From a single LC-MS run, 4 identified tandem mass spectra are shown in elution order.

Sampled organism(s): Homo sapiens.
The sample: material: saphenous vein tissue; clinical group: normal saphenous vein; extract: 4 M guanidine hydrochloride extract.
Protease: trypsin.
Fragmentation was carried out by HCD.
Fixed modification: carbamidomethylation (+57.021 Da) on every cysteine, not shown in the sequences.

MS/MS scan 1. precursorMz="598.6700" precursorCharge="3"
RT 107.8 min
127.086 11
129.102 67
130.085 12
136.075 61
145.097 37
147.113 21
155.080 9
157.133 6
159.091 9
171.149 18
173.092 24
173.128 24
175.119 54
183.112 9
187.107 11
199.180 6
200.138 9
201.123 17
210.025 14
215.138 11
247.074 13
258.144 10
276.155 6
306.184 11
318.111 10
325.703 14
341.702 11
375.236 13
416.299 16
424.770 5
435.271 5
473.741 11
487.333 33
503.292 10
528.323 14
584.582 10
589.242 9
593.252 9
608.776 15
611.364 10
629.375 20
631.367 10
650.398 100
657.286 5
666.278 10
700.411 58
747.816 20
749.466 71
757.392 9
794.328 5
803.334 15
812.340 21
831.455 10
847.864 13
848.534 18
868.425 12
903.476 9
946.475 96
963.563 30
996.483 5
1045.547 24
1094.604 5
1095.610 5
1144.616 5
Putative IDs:
#1 [+43.0058]-RKTVTAMDVVYALKR (0.98)
Chemical formula: C78H136N24O22S | Matched intensity: 68% | Residues the ladder does not order: R1-V4, L13-K14
Fragment annotation: immonium Y = 136.075; internal-TA-CO = 145.097; internal-TA-H2O = 155.080; internal-TA = 173.092; internal-TV-CO = 173.128; y1 = 175.119; internal-TV-H2O = 183.112; y3-NH3^2 = 200.138; internal-TV = 201.123; internal-MD = 247.074; b5-H2O^2 = 306.184; internal-AMD = 318.111; y5^2 = 325.703; b6-H2O^2 = 341.702; y6^2 = 375.236; y3 = 416.299; y7^2 = 424.770; b8^2 = 473.741; y4 = 487.333; b4 = 528.323; b5-H2O = 611.364; b5 = 629.375; y5 = 650.398; b6 = 700.411; y6 = 749.466; b7 = 831.455; y7 = 848.534; b8 = 946.475; y8 = 963.563; b9 = 1045.547; y9 = 1094.604; y9 13C = 1095.610; b10 = 1144.616

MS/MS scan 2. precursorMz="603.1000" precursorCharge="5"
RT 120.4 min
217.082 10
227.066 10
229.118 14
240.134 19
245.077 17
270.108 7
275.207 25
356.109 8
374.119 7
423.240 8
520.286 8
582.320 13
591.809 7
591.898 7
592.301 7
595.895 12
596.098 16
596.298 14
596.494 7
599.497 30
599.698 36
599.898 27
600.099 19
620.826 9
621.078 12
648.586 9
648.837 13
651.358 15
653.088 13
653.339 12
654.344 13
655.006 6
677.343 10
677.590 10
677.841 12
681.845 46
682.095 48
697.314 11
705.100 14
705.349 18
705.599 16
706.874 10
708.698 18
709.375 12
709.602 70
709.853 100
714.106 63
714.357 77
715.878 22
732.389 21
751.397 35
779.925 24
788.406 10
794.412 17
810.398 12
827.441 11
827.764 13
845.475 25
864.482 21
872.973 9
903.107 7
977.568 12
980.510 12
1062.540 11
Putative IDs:
#1 GTEDEVEKYSESVKEAQEKLEQAEKK (0.90)
Chemical formula: C127H207N33O51 | Matched intensity: 34% | Residues the ladder does not order: G1-E5, S10-E11, S12-V13, A16-K19, E21-E24
Fragment annotation: b3-H2O = 270.108; y2 = 275.207; internal-EDE-H2O = 356.109; internal-EDE = 374.119; y7^2 = 423.240; y13^3 = 520.286; y15^3 = 582.320; precursor-H2O^5 = 599.497; precursor-NH3^5 = 599.698; precursor-NH3^5 13C = 599.898; precursor-NH3^5 13C2 = 600.099; y11^2 = 651.358; y17^3 = 654.344; y12-H2O^2 = 706.874; y18^3 = 708.698; y12^2 = 715.878; y6 = 732.389; y19^3 = 751.397; y13^2 = 779.925; y20^3 = 794.412; y21^3 = 827.441; y7 = 845.475; y15^2 = 872.973; y18^2 = 1062.540

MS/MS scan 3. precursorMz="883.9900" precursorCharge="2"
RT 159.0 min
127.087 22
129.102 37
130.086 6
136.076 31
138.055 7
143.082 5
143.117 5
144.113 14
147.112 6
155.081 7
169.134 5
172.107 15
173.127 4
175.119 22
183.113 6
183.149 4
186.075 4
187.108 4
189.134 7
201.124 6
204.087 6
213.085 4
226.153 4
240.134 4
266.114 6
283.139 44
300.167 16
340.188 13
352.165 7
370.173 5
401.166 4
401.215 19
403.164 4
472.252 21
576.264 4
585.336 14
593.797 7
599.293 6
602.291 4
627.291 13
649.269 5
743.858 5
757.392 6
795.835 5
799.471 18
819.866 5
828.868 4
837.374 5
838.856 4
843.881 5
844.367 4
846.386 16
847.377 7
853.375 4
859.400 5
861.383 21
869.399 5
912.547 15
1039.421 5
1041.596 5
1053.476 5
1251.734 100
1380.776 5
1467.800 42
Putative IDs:
#1 [+43.0058]-KQSEPLEITLLAPER (0.99)
Chemical formula: C77H131N21O26 | Matched intensity: 51% | Residues the ladder does not order: P5-L6, T9-L10, P13-E14
Fragment annotation: a1 = 144.113; b1 = 172.107; y1 = 175.119; b2-NH3 = 283.139; b2 = 300.167; internal-EPL = 340.188; b3-NH3 = 370.173; y3 = 401.215; y4 = 472.252; y5 = 585.336; y7 = 799.471; y8 = 912.547; y9 = 1041.596; y11 = 1251.734; y12 = 1380.776; y13 = 1467.800

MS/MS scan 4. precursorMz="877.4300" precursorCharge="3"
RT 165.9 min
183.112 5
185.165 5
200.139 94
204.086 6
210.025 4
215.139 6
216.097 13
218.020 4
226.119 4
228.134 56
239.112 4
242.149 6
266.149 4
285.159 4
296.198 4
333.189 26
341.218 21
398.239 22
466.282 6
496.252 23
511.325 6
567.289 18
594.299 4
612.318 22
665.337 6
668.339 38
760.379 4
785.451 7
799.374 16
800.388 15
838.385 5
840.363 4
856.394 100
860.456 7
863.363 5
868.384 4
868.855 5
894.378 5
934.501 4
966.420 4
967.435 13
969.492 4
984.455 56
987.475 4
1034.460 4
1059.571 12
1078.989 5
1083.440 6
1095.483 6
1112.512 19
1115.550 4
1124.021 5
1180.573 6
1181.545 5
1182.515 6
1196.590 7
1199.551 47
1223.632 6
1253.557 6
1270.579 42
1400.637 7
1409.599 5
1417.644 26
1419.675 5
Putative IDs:
#1 NIIGLQMGTNK[+43.0058]FASQQGMTAYGTR (0.99)
Chemical formula: C111H180N34O36S2 | Matched intensity: 76% | Residues the ladder does not order: N1-I2, Q6-K11, G22-R24
Fragment annotation: a2 = 200.139; internal-TN = 216.097; b2 = 228.134; internal-LQ = 242.149; y3 = 333.189; b3 = 341.218; b4 = 398.239; y4 = 496.252; b5 = 511.325; y5 = 567.289; y6 = 668.339; y7 = 799.374; y8-H2O = 838.385; y8 = 856.394; y9-NH3 = 967.435; y9 = 984.455; y10-NH3 = 1095.483; y10 = 1112.512; y11-H2O = 1181.545; y11-NH3 = 1182.515; b11-NH3 = 1196.590; y11 = 1199.551; y12-NH3 = 1253.557; y12 = 1270.579; y13-NH3 = 1400.637; y13 = 1417.644